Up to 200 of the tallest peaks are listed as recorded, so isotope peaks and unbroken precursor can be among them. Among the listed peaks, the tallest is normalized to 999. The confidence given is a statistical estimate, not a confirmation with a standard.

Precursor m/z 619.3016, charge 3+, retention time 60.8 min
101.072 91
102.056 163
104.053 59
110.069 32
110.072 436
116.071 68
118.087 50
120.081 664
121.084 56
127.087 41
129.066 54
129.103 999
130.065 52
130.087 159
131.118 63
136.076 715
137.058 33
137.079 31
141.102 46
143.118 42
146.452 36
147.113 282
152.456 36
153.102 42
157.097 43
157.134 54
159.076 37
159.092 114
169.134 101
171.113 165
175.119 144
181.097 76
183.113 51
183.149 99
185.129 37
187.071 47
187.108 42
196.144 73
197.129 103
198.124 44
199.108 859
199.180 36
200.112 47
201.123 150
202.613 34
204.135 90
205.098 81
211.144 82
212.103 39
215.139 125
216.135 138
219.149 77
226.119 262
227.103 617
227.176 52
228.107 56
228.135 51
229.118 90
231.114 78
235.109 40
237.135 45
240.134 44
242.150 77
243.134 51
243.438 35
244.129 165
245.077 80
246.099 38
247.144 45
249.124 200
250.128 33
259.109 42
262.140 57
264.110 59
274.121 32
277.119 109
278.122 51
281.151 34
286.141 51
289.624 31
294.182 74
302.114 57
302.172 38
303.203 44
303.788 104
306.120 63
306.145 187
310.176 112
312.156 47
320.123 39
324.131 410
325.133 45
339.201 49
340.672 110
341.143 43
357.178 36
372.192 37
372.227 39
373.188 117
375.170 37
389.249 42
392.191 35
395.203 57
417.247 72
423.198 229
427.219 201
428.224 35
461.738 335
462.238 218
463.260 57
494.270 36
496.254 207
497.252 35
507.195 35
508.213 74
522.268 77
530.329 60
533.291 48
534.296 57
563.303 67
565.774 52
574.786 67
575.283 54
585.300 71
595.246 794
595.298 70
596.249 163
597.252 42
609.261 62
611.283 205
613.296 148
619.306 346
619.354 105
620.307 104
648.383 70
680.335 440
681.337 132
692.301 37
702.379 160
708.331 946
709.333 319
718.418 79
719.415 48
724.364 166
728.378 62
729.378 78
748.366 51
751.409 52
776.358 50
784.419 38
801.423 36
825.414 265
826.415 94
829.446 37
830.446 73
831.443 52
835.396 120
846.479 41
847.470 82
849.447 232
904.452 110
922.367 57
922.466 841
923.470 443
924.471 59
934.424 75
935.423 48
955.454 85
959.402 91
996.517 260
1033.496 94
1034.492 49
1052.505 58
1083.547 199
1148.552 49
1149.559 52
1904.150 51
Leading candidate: DAHVDGIPEPTIDWYK (99%)
Modified residues: none
Molecular formula: C85H122N20O27
Calculated monoisotopic mass: 1854.8788 Da
Explained intensity: 61%
Backbone bonds with an ion: 12 of 15
From protein: Titin-like isoform X3 (LOC116288075, A0A6P8HDK5)
Position in protein: 4761-4776
Termini: one end was not made by the enzyme
Order not shown by the fragments: D1-A2, D5-G6, P8-E9
Annotation:
- immonium E, 102.06
- immonium H, 110.07
- y(1)-H2O, 129.10
- y(1)-NH3, 130.09
- immonium Y, 136.08
- immonium Y M+1, 137.08
- int(GI-CO), 143.12
- y(1), 147.11
- a(2), 159.08
- immonium W, 159.09
- int(GI), 171.11
- int(PT-H2O), 181.10
- int(IP-CO), 183.15
- b(2), 187.07
- int(TI-H2O), 197.13
- int(PT), 199.11
- int(PT) M+1, 200.11
- int(ID-CO), 201.12
- int(IP), 211.14
- b(4)^2+, 212.10
- int(TI), 215.14
- int(PE), 227.10
- int(PE) M+1, 228.11
- int(ID), 229.12
- int(HV), 237.14
- int(DW-CO), 274.12
- int(DGI), 286.14
- int(DW), 302.11
- b(3)-H2O, 306.12
- y(4)^2+, 306.15
- y(2), 310.18
- b(3), 324.13
- b(3) M+1, 325.13
- a(4), 395.20
- b(4), 423.20
- int(PTID), 427.22
- int(PTID) M+1, 428.22
- y(7)^2+, 461.74
- y(7)^2+ M+1, 462.24
- y(3), 496.25
- y(9)-H2O^2+, 565.77
- y(9)^2+, 574.79
- y(9)^2+ M+1, 575.28
- b(6), 595.25
- b(6) M+1, 596.25
- b(6) M+2, 597.25
- y(4), 611.28
- precursor-H2O^3+, 613.30
- a(7), 680.34
- a(7) M+1, 681.34
- b(7), 708.33
- b(7) M+1, 709.33
- y(5), 724.36
- int(PTIDWY), 776.36
- y(6), 825.41
- y(6) M+1, 826.42
- y(7)-H2O, 904.45
- y(7), 922.47
- y(7) M+1, 923.47
- y(7) M+2, 924.47
- b(9), 934.42
- b(9) M+1, 935.42
- y(8)-H2O, 1033.50
- y(8)-H2O M+1, 1034.49
- y(9), 1148.55
- y(9) M+1, 1149.56

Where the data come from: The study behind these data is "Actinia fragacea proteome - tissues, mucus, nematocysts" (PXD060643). The sample was taken from Actinia fragacea. Proteome survey of the sea anemone Actinia fragacea, comparing the venomous nematocyst extract with four tissues (acrorhagi, tentacles, mesenteric filaments, column) and mucus secretion. Nematocysts were isolated from pooled tentacles of specimen batches, and tissues and mucus were dissected from three specimens, to catalogue toxins, antimicrobial peptides and other bioactive proteins. Conditions of this sample: extract: SDT buffer protein extract, trypsin digest. Digestion: trypsin. Instrument: Q Exactive HF (fragmentation by HCD).